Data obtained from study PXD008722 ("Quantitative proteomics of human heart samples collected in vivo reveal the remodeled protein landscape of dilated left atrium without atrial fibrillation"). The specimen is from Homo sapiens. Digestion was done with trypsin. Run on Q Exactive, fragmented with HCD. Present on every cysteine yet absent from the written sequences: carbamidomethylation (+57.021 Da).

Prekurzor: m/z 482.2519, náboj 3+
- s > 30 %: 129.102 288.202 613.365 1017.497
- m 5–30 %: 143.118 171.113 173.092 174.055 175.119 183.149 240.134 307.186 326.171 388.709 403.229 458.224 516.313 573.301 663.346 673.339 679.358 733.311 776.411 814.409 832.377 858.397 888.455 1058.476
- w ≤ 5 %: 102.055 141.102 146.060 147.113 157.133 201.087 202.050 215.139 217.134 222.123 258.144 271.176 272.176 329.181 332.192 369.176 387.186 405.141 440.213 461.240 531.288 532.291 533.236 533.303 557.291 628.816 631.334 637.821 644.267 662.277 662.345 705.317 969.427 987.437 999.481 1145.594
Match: VAEKEGW[Dioxidation]PLDIR, 0.90
Mods: dioxidation on W7
Elemental formula: C64H101N17O21
Monoisotopic mass: 1443.7358 Da
Error: -1.3 ppm
Share of listed intensity explained: 71%
Protein: Aconitate hydratase, mitochondrial (ACO2, Q99798)
Residues: 367-378
Species: Homo sapiens
Measured neutral mass: 1443.734 Da
Order taken from the database: G6-W7
Identified fragments:
y2: 288.202
y5: 613.365
y8: 1017.497
y7: 888.455
a2: 143.118
y3: 403.229
internal EK-18: 240.134
y1: 175.119
b2: 171.113
y11^2+: 673.339
y9^2+: 573.301
y6-17: 814.409
y4: 516.313
y5^2+: 307.186
b7: 832.377
internal AEKE: 458.224
internal PLD: 326.171
internal AE-28: 173.092
internal EK: 258.144
y10-18^2+: 628.816
y9: 1145.594
y10^2+: 637.821
internal KEGW[Dioxidation]: 533.236
y2-17: 271.176
internal AE: 201.087
internal AEK: 329.181
internal EKE: 387.186
internal EKE-18: 369.176
y8-18: 999.481
immonium E: 102.055
internal EGW[Dioxidation]: 405.141
b5: 557.291